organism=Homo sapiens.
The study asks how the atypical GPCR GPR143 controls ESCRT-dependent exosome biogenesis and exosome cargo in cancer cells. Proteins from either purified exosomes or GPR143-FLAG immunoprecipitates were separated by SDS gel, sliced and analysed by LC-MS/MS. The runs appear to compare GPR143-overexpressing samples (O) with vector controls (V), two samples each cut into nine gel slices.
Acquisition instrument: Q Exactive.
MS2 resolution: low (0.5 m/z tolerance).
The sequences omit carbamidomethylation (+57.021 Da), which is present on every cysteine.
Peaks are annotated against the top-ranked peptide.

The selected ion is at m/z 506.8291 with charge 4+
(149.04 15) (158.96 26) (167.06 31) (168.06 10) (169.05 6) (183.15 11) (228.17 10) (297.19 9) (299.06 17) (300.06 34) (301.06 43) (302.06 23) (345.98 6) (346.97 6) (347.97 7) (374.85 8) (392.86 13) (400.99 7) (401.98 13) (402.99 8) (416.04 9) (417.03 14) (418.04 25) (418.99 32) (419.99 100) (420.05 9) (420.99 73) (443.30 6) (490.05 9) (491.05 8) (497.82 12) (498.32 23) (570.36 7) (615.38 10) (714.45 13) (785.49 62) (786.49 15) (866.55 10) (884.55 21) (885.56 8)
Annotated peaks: none made
What it could be: not identified
Precursor neutral mass: 2023.287 Da